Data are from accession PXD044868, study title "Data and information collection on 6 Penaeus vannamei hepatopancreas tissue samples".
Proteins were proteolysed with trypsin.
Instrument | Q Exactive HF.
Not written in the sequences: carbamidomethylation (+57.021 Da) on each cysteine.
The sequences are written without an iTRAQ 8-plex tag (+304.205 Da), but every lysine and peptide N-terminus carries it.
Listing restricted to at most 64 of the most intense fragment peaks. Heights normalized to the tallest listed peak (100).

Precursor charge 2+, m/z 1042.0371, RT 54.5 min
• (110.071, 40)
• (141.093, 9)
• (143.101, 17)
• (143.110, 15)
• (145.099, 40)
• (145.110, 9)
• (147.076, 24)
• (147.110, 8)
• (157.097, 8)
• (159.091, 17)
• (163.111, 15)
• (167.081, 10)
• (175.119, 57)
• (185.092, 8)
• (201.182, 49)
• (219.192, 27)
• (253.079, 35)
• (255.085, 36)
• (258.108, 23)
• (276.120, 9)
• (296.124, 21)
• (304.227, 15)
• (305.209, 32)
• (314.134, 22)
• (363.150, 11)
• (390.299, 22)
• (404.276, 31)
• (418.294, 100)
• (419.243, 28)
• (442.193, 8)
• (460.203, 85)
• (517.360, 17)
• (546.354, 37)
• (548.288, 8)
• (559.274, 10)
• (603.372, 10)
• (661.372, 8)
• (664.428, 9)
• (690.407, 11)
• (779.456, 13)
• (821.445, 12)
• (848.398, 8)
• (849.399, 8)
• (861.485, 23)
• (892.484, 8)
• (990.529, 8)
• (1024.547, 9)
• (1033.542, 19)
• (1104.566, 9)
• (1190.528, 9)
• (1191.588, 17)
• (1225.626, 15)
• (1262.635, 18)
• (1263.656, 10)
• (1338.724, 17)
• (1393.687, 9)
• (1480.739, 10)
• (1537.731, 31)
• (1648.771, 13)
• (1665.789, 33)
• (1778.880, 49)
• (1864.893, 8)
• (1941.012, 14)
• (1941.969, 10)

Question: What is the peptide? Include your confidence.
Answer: LQGSMASNESLLEMLR
How sure: 99%

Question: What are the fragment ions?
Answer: 418.29 -> b1 | 175.12 -> y1 | 1778.88 -> b14-NH3 | 546.35 -> b2 | 1665.79 -> y15 | 305.21 -> whole tag | 1537.73 -> y14 | 419.24 -> y3 | 861.49 -> y7 | 390.30 -> a1 | 1033.54 -> precursor-NH3^2 | 1262.64 -> y11 | 1191.59 -> y10 | 1648.77 -> y15-NH3 | 821.45 -> b5 | 690.41 -> b4 | 603.37 -> b3 | 1393.69 -> y12 | 1104.57 -> y9 | 892.48 -> b6 | 990.53 -> y8 | 548.29 -> y4 | 661.37 -> y5

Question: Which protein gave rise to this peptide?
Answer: KASH domain-containing protein (C7M84_000350, A0A423TWS3), residues 10236 to 10251.